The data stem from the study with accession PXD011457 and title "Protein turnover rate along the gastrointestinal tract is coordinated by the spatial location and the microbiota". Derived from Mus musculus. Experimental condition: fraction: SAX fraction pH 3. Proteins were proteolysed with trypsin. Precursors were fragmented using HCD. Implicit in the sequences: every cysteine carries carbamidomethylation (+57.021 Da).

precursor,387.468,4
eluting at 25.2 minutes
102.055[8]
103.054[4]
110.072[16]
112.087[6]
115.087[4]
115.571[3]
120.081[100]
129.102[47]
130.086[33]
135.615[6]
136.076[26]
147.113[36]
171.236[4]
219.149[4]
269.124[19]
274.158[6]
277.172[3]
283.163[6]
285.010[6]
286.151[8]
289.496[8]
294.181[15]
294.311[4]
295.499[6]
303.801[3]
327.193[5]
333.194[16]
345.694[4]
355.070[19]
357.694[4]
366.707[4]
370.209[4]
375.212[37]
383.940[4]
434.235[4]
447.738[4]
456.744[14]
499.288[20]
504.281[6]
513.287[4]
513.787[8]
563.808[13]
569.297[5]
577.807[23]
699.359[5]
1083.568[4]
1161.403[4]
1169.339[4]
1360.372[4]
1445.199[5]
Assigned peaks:
immonium F 120.081
y1-H2O 129.102
b6^2+ 375.212
y1 147.113
y1-NH3 130.086
immonium Y 136.076
b9^2+ 577.807
b2-NH3 269.124
immonium H 110.072
y2 294.181
b7^2+ 456.744
a1 102.055
b2 286.151
y4-H2O 504.281
immonium R-NH3 112.087
b9-NH3^2+ 569.297
b8^2+ 513.287
b7-H2O^2+ 447.738
Peptide candidates: {"ERIGHRYIEVFK": "99%"}
Mods: none
Calculated mass: 1545.8416 Da
Share of listed intensity explained: 67%
Bond coverage: 7 of 11
Protein: Heterogeneous nuclear ribonucleoprotein F (Hnrnpf, Q9Z2X1)
Location: 174-185
Species: Mus musculus
Neutral mass: 1545.843 Da